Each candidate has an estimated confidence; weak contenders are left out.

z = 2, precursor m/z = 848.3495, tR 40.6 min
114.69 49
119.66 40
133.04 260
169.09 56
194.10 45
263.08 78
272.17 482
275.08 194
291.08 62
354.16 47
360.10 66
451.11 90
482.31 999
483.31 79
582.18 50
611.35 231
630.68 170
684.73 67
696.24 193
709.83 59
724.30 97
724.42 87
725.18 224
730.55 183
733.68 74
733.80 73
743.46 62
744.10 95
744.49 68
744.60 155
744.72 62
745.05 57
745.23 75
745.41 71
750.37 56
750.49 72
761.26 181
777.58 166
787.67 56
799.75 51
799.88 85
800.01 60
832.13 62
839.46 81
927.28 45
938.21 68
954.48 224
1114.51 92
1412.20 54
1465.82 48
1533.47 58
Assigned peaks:
y2 +PR: 272.17
y4 +PL: 482.31
y5 +E: 611.35
y6 +L: 724.42
y7 +D: 839.46
y8 +D: 954.48
y9 +C(+57.02): 1114.51
b4: 582.18
b5-NH3: 725.18
a1: 133.04
internal C(+57.02)N: 275.08
Proposed sequence: C(+57.02)FC(+57.02)NC(+57.02)DDLEPLPR, probability 99%
PTMs: carbamidomethylation on C1, carbamidomethylation on C3 and carbamidomethylation on C5
Chemical formula: C69H106N20O24S3
Protein: Testis anion transporter 1 (SLC26A8, Q96RN1)
Species: Homo sapiens
Neutral mass: 1694.684 Da
Stretches of unproven order: C1-N4, P10-L11, P12-R13

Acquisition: Organism(s): Homo sapiens. Conditions of this sample: material: ejaculated spermatozoa. Protein cleavage by trypsin. Dissociation method: HCD.